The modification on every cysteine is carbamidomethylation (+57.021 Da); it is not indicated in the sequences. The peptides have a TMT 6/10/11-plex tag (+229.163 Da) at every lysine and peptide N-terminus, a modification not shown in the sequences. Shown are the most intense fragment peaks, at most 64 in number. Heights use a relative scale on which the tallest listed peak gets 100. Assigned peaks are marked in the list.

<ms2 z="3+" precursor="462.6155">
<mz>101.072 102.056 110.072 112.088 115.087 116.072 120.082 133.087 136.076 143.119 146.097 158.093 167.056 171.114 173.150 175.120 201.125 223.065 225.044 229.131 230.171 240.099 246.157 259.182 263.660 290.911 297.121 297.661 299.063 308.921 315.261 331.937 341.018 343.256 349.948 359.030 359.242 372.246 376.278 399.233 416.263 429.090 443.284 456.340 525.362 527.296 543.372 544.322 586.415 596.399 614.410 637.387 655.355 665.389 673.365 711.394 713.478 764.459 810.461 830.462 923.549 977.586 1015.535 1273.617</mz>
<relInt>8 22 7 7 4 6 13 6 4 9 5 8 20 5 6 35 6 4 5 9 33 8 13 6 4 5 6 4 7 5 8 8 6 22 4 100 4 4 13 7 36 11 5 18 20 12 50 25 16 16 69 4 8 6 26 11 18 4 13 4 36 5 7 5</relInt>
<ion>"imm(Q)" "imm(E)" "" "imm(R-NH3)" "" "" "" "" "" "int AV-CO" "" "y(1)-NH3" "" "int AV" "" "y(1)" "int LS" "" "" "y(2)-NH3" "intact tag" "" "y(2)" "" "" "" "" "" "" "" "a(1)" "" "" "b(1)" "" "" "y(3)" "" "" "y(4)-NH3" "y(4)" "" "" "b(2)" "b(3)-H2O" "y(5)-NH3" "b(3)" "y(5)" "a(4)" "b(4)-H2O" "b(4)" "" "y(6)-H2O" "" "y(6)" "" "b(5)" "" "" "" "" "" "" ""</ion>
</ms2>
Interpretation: LLSAVEQGLAR (prob. 0.99)
Modified residues: only the fixed ones; Calculated mass: 1384.8241 Da; Intensity explained: 58%; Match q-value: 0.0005; Neutral mass: 1384.825 Da

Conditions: In terms of species, the sample is from Cupriavidus necator H16. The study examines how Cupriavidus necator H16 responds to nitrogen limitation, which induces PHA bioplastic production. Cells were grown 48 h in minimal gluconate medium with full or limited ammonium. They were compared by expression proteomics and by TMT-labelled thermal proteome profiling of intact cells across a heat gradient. Conditions of this sample: strain: H16; material: cells. Proteins were digested with trypsin. Acquisition instrument: Q Exactive. Fragment m/z values are singly charged equivalents where a charge could be assigned, and as recorded otherwise.